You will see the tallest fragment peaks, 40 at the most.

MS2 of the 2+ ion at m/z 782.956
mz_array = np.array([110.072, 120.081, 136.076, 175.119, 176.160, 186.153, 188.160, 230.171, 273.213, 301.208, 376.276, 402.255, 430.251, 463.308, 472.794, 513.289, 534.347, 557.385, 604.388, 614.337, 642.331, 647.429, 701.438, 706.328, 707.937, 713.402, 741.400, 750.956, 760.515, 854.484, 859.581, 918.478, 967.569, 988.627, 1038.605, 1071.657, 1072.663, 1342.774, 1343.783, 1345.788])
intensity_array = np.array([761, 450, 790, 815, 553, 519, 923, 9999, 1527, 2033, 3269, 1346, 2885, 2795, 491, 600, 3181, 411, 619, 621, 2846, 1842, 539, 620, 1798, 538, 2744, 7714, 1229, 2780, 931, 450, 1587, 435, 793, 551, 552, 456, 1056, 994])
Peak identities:
  230.171 tag ion
  750.956 precursor-CH4SO(2+)
  376.276 y1
  534.347 y3
  430.251 b2
  642.331 b4-CH4SO
  463.308 y2
  854.484 b6-CH4SO
  741.400 b5-CH4SO
  301.208 b1
  647.429 y4
  967.569 b7-CH4SO
  273.213 a1
  402.255 a2
  760.515 y5
  859.581 y6
  1038.605 b8-CH4SO
  706.328 b4
  513.289 b3-CH4SO
  1072.663 y8-CH4SO 13C
  1071.657 y8-CH4SO
  918.478 b6
  988.627 y7
Candidates, best first: {"[TMT6plex]-AEM[Oxidation]EVLLASK[TMT6plex]": 0.99}
PTMs: a TMT 6/10/11-plex tag on the N-terminus, oxidation on M3 and a TMT 6/10/11-plex tag on K10; Calculated mass: 1563.8948 Da; Taxon: Mus musculus; Observed mass: 1563.897 Da; Residues whose order the peaks leave open: none

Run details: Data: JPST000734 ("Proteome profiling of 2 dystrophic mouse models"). Material from Mus musculus was analysed. Protease used: trypsin. Spectra were recorded on Q Exactive using HCD fragmentation.